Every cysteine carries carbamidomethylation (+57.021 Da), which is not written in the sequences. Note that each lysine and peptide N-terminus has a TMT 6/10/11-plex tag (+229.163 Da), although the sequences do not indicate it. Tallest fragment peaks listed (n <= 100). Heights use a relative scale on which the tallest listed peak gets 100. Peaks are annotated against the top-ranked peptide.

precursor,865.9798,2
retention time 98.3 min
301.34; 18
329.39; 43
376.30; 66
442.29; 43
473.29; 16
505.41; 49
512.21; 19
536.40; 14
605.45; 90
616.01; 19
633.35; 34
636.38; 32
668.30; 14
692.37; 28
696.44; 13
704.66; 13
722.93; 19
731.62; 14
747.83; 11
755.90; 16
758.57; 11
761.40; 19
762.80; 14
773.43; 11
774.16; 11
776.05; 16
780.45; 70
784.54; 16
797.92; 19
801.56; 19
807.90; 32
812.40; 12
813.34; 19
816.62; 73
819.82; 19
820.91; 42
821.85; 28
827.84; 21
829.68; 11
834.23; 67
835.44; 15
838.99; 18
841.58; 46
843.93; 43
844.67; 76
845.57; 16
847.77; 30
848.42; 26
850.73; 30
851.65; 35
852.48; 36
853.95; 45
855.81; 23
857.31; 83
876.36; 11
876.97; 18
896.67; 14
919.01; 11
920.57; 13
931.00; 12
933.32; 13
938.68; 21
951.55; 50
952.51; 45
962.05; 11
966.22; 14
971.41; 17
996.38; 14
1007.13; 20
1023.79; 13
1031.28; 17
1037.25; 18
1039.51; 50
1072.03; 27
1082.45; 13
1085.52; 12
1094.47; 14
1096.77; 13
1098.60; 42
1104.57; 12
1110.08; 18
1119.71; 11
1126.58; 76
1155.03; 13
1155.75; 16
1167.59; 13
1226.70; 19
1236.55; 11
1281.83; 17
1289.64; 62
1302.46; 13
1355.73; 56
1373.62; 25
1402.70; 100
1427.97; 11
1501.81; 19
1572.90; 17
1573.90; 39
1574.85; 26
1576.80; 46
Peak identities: 301.34 -> a1 | 329.39 -> b1 | 376.30 -> y1 | 442.29 -> b2 | 505.41 -> y2 | 605.45 -> b3 | 633.35 -> y4 | 692.37 -> b4 | 780.45 -> y5 | 852.48 -> b5 | 857.31 -> prec-H2O^2 | 951.55 -> b6 | 1039.51 -> y7 | 1098.60 -> b7 | 1126.58 -> y8 | 1155.75 -> b8 | 1226.70 -> b9 | 1289.64 -> y9 | 1355.73 -> b10 | 1402.70 -> y10
Peptide call: VLYSCVFGAEK
Estimated confidence: 0.99
Elemental formula: C74[13C]8H129N15[15N]2O21S
Precursor mass error: -1.6 ppm
Intensity explained: 38%
Backbone bonds with an ion: 10 of 10
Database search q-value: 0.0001
Species: Homo sapiens
Precursor neutral mass: 1729.945 Da
Stretches of unproven order: none

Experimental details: Source organism: Homo sapiens. The sample: fraction: 5. The digestion used trypsin. Measured on Orbitrap Fusion Lumos (CID). Expect fragment mass errors of up to 0.5 m/z.